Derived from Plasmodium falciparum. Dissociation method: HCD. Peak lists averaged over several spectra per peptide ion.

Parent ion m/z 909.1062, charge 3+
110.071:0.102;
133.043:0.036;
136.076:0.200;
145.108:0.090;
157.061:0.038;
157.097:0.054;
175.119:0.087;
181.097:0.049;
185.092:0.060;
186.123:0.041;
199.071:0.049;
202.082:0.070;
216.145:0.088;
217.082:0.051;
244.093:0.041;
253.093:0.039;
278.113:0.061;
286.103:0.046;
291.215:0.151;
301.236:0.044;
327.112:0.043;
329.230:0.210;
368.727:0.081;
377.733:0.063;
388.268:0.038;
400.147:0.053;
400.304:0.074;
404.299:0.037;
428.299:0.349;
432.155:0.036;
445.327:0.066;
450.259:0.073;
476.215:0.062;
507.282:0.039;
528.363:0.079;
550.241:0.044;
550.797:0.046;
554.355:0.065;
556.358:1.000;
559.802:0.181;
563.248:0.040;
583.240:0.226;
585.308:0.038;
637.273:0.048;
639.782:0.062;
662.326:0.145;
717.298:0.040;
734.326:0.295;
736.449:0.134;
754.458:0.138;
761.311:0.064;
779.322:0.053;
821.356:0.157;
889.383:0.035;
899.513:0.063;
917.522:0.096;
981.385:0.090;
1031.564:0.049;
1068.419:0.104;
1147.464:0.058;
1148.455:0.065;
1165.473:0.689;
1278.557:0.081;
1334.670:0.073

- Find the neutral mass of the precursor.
  From (m/z − 1.00728) × 3 we get 2724.297 Da.

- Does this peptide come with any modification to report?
  Yes - an iTRAQ 4-plex tag on the N-terminus, carbamidomethylation on C16 and carbamidomethylation on C21.

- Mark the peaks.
  175.119 (y1 +R) | 550.241 (y5) | 637.273 (y6 +S) | 734.326 (y7 +P) | 821.356 (y8 +S) | 981.385 (y9 +C(cam)) | 1068.419 (y10 +S) | 1165.473 (y11 +P) | 583.240 (y11++) | 1278.557 (y12 +L) | 639.782 (y12++) | 216.145 (b1 +(itraq4)-A) | 329.230 (b2 +I) | 428.299 (b3 +V) | 556.358 (b4 +Q) | 754.458 (b6 +PT) | 917.522 (b7 +Y) | 1031.564 (b8 +N) | 1334.670 (b11 +SSE) | 717.298 (y7-NH3) | 1147.464 (y11-H2O) | 1148.455 (y11-NH3) | 736.449 (b6-H2O) | 899.513 (b7-H2O) | 301.236 (a2) | 400.304 (a3) | 528.363 (a4) | 157.097 (int(PS-CO)) | 185.092 (int(PS)) | 199.071 (int(SE-H2O)) | 202.082 (int(NS)) | 217.082 (int(SE)) | 278.113 (int(YN)) | 432.155 (int(PSC(cam)S)) | 476.215 (int(PTYN)) | 563.248 (int(PTYNS)) | 133.043 (imm. C(cam)) | 136.076 (imm. Y) | 145.108 (cleaved tag)

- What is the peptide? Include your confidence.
  (itraq4)-AIVQPTYNSSEILPSC(cam)SPSGC(cam)ASR
Match probability: 0.99

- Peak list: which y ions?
  y1, y5, y6, y7, y8, y9, y10, y11 and y12.